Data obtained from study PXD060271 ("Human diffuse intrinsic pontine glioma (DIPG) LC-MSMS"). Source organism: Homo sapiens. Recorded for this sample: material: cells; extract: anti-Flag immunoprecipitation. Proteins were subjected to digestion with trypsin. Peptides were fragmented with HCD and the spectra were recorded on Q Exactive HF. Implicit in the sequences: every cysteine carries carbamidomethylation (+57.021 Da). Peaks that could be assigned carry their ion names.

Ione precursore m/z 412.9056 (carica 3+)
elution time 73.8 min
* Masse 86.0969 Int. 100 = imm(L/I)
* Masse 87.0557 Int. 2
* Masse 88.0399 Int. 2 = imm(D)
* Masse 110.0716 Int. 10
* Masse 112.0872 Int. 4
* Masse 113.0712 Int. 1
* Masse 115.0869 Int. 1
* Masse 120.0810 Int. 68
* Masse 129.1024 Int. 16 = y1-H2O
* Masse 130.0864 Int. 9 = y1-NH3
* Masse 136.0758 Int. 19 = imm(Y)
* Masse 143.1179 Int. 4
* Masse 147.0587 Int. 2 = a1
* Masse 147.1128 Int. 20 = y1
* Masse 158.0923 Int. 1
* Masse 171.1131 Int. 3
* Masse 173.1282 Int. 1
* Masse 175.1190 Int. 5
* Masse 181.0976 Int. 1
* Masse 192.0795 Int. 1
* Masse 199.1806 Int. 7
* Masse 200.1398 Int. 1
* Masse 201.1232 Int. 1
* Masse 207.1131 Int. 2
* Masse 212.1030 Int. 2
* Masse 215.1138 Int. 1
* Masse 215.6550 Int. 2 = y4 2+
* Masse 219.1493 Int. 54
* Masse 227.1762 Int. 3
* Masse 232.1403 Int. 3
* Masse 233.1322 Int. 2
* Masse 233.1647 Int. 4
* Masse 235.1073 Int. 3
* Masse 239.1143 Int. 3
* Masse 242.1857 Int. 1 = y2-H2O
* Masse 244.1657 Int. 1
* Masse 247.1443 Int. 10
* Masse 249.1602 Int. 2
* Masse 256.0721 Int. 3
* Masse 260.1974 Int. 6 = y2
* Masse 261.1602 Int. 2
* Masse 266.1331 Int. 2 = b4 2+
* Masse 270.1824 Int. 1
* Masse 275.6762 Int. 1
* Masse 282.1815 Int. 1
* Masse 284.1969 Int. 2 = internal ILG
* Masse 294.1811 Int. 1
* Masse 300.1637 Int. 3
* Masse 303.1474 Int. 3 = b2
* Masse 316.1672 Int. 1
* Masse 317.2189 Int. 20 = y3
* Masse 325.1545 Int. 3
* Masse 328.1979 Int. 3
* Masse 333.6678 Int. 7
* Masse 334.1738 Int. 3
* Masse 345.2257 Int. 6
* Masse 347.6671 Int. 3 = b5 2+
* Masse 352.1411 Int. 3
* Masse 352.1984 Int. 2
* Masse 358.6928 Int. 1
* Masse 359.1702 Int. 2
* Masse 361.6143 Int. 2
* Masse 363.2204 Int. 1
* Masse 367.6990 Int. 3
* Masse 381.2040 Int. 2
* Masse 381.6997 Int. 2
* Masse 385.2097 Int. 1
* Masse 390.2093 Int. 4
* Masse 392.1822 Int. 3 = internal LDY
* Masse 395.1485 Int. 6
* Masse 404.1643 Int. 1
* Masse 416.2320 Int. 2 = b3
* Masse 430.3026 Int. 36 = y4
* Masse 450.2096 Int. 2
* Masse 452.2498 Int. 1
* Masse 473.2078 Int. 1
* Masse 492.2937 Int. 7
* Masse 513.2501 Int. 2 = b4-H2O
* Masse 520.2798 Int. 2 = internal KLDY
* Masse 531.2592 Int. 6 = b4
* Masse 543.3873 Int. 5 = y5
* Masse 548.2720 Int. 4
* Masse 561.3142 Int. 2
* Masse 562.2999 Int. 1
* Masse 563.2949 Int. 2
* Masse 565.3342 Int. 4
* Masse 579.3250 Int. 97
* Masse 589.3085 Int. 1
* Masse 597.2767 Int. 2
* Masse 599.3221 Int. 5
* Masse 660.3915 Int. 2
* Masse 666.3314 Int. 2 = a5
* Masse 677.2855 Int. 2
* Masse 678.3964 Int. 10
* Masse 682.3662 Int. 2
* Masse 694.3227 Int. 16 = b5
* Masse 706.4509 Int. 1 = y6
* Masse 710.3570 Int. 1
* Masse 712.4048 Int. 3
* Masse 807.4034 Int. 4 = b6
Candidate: [+43.0058]-MKLDYILGLK
Posterior probability: 85%
Mods: carbamylation on the N-terminus | Theoretical neutral mass: 1235.6948 Da | Precursor mass error: +0.2 ppm | Bonds covered: 8 of 9 | Protein match: Small ribosomal subunit protein uS4 (RPS9, P46781) | Location: 92-101 | Species: Homo sapiens